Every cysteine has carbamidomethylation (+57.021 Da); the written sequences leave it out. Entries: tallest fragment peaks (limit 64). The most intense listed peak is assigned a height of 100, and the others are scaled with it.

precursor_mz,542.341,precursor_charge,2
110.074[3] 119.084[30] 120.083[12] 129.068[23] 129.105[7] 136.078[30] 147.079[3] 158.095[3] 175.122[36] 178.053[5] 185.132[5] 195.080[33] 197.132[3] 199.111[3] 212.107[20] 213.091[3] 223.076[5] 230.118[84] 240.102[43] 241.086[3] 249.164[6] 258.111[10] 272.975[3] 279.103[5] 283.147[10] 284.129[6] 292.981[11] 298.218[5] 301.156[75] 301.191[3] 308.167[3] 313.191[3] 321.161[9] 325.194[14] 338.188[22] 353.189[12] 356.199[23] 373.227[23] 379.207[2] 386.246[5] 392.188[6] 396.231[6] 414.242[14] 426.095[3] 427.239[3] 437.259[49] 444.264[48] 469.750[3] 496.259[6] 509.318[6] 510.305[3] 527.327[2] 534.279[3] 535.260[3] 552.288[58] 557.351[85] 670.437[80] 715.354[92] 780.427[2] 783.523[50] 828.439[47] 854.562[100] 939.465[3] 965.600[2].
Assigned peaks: 175.122 y1 +R, 158.095 y1-NH3
Peptide candidates:
  [Carbamyl]-GEALLIIRR [possible]
Measured neutral mass: 1082.667 Da

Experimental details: Source species: Homo sapiens. Acquired with HCD fragmentation.